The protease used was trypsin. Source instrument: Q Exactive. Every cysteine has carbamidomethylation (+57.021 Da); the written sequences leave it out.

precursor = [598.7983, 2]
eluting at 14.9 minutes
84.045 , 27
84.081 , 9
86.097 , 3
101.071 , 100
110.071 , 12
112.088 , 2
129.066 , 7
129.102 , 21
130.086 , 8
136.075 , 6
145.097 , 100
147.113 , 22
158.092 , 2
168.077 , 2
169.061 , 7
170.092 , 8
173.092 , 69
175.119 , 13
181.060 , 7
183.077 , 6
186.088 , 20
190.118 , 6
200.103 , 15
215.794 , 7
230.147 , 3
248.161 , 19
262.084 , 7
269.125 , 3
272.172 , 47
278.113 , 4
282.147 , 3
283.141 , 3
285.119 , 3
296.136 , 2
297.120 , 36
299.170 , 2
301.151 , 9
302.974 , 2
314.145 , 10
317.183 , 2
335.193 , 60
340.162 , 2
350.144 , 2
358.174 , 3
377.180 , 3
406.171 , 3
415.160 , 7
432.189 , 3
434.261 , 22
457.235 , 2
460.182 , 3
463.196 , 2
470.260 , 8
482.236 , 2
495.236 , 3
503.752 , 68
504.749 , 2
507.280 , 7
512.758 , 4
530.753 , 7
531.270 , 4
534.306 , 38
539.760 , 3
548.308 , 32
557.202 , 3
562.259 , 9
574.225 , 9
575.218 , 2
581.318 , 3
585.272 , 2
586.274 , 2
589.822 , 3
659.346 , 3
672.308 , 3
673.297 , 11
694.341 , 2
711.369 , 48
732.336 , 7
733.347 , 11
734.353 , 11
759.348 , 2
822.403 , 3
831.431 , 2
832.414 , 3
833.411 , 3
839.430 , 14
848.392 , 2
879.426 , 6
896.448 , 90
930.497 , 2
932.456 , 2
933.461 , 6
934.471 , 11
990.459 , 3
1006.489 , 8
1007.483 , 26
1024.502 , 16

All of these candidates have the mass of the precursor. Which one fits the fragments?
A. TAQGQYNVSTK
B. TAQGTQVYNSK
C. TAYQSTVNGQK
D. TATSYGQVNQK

Pick A, TAQGQYNVSTK. For the b and y ions, the match counts are 13 for A, 8 for B, 4 for C and 4 for D.

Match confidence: 0.99
What each peak is:
147.113  y1
248.161  y2
335.193  y3
434.261  y4
548.308  y5
711.369  y6
839.430  y7
896.448  y8
1024.502  y9
512.758  y9^2
173.092  b2
301.151  b3
358.174  b4
129.102  y1-H2O
130.086  y1-NH3
230.147  y2-H2O
317.183  y3-H2O
694.341  y6-NH3
822.403  y7-NH3
879.426  y8-NH3
1006.489  y9-H2O
1007.483  y9-NH3
503.752  y9-H2O^2
539.760  y10-NH3^2
283.141  b3-H2O
340.162  b4-H2O
145.097  a2
158.092  internal QG-CO
186.088  internal QG
200.103  internal AQ
278.113  internal YN
314.145  internal QGQ
377.180  internal YNV
406.171  internal QYN
463.196  internal GQYN
84.045  Imm-Q-NH3
84.081  Imm-K-NH3
101.071  Imm-Q
136.075  Imm-Y